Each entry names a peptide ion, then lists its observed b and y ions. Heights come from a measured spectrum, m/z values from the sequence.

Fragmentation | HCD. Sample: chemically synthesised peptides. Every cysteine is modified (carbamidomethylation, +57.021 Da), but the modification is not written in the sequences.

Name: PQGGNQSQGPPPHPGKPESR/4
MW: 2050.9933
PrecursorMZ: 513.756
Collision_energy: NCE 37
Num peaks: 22
175.119 7 y1
226.119 23 b2
262.151 33 y2
283.140 11 b3
340.162 15 b4
385.711 19 y7++
400.216 6 y11+++
454.204 19 b5
488.246 30 y4
502.767 16 y9++
551.294 91 y10++
582.263 23 b6
599.820 38 y11++
628.331 54 y12++
669.295 5 b7
673.363 12 y6
692.360 6 y13++
735.876 7 y14++
770.416 100 y7
907.474 12 y8
1004.527 41 y9
1101.580 35 y10

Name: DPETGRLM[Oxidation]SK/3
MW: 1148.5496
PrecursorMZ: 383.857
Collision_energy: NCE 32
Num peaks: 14
147.113 48 y1
213.087 36 b2
234.145 50 y2
325.686 4 y5++
342.130 9 b3
354.197 56 y6++
381.180 8 y3
404.721 100 y7++
469.242 95 y8++
494.264 12 y4
517.769 13 y9++
707.387 23 y6
808.435 17 y7
937.477 10 y8

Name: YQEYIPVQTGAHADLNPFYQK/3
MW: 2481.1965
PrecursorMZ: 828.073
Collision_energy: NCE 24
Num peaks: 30
147.113 1 y1
275.171 2 y2
292.129 31 b2
421.172 17 b3
438.235 2 y3
584.235 11 b4
616.807 1 y10++
680.836 1 y12++
682.356 5 y5
697.319 7 b5
731.360 1 y13++
787.368 2 b14++
795.389 3 y14++
796.399 2 y6
844.923 1 y15++
893.440 100 b7
893.450 100 y16++
909.483 2 y7
949.992 19 y17++
1022.992 1 b18++
1024.510 2 y8
1031.523 17 y18++
1095.547 2 y9
1096.045 37 y19++
1122.547 1 b9
1160.074 1 y20++
1232.606 2 y10
1360.664 2 y12
1461.712 1 y13
1785.892 1 y16

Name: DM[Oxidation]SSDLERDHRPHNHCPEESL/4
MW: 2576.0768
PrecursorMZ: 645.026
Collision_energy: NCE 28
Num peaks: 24
110.071 16 imm H
132.102 45 y1
219.134 64 y2
263.070 30 b2
348.177 6 y3
350.102 6 b3
531.567 5 b13+++
574.272 24 y5
615.268 6 b15+++
638.287 12 y15+++
668.611 15 b16+++
675.982 5 y16+++
714.324 11 y17+++
728.318 6 b12++
734.303 7 y6
743.335 21 y18+++
756.842 24 y12++
772.345 100 y19+++
786.991 31 b19+++
816.001 18 b20+++
853.869 12 b14++
922.398 13 b15++
1002.413 12 b16++
1065.415 12 b9

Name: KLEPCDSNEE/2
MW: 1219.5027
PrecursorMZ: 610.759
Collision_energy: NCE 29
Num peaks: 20
148.060 36 y1
242.186 9 b2
277.103 8 y2
314.660 1 b5++
371.229 100 b3
372.173 1 b6++
391.146 3 y3
415.689 1 b7++
468.282 2 b4
472.711 2 b8++
478.178 2 y4
537.232 20 b9++
628.312 10 b5
743.339 15 b6
753.236 1 y6
830.371 10 b7
850.288 41 y7
944.414 23 b8
979.331 2 y8
1073.457 21 b9

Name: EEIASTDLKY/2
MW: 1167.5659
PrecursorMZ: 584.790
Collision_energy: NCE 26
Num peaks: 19
182.081 16 y1
259.092 50 b2
310.176 23 y2
372.177 13 b3
399.206 2 y7++
423.260 13 y3
443.214 4 b4
455.748 12 y8++
520.269 1 y9++
530.246 1 b5
538.287 11 y4
639.335 24 y5
726.367 83 y6
746.320 4 b7
797.404 100 y7
859.404 3 b8
910.488 47 y8
987.499 1 b9
1039.531 2 y9

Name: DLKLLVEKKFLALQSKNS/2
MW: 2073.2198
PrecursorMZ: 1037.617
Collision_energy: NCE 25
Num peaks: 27
348.188 11 y3
435.220 20 y4
470.297 16 b4
563.278 19 y5
583.381 18 b5
676.362 12 y6
682.450 15 b6
747.400 19 y7
811.492 11 b7
820.511 10 b14++
859.514 9 y15++
860.484 8 y8
864.027 6 b15++
923.562 9 y16++
928.074 100 b16++
939.587 9 b8
980.104 16 y17++
985.096 40 b17++
1007.552 14 y9
1067.682 12 b9
1135.647 14 y10
1214.751 7 b10
1263.742 8 y11
1327.835 6 b11
1392.785 6 y12
1398.872 6 b12
1511.956 5 b13

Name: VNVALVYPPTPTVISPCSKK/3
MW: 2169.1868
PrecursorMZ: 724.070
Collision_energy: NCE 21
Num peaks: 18
147.113 2 y1
214.119 30 b2
313.187 23 b3
384.224 18 b4
497.308 23 b5
596.377 17 b6
657.858 3 y12++
706.384 100 y13++
759.440 9 b7
787.916 95 y14++
837.450 62 y15++
893.992 49 y16++
929.511 48 y17++
979.045 12 y18++
1036.066 2 y19++
1116.608 2 y10
1314.709 3 y12
1411.761 3 y13

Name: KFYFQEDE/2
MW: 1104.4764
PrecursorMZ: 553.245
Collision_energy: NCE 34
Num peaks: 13
148.060 100 y1
263.087 72 y2
276.171 17 b2
293.655 1 b4++
357.684 1 b5++
392.130 5 y3
439.234 38 b3
520.189 9 y4
586.302 33 b4
667.257 2 y5
714.361 16 b5
843.404 9 b6
958.430 14 b7

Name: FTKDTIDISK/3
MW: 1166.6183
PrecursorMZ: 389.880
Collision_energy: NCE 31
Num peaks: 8
147.113 60 y1
234.145 86 y2
347.229 27 y3
462.256 100 y4
492.245 18 b4
510.782 10 y9++
593.293 52 b5
791.415 30 y7

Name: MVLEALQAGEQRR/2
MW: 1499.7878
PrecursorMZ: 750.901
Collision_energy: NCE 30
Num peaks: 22
175.119 69 y1
231.116 72 b2
344.200 27 b3
422.723 10 y7++
459.279 45 y3
473.243 19 b4
479.265 10 y8++
514.783 100 y9++
544.280 33 b5
579.305 22 y10++
635.847 54 y11++
645.343 15 y5
657.364 22 b6
685.381 18 y12++
716.380 18 y6
785.423 11 b7
844.438 15 y7
856.460 12 b8
957.522 14 y8
1028.560 13 y9
1270.686 7 y11
1326.683 21 b12

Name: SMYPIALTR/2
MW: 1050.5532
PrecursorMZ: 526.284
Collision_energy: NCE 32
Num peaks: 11
175.119 5 y1
219.080 19 b2
276.167 3 y2
335.716 27 y6++
382.143 2 b3
389.251 4 y3
417.248 6 y7++
460.288 24 y4
573.372 16 y5
670.425 100 y6
833.488 26 y7

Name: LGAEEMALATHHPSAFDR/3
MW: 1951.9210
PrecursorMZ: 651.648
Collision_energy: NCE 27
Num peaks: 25
171.113 42 b2
175.119 15 y1
242.150 25 b3
346.672 17 y6++
371.193 19 b4
415.201 5 y7++
483.731 10 y8++
500.235 11 b5
534.255 15 y9++
569.773 36 y10++
595.283 36 y5
626.315 42 y11++
631.276 15 b6
661.834 86 y12++
692.336 56 y6
702.313 5 b7
727.354 92 y13++
791.875 100 y14++
829.395 21 y7
856.396 57 y15++
886.434 4 b9
891.915 47 y16++
920.426 97 y17++
966.454 9 y8
1067.502 3 y9

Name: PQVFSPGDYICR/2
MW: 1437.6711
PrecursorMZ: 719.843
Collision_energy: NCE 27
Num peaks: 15
175.119 3 y1
226.119 100 b2
325.187 59 b3
335.150 2 y2
440.703 3 y7++
472.255 16 b4
559.287 11 b5
611.297 15 y4
726.324 2 y5
783.345 4 y6
880.398 86 y7
967.430 65 y8
1114.499 86 y9
1213.567 81 y10
1341.626 8 y11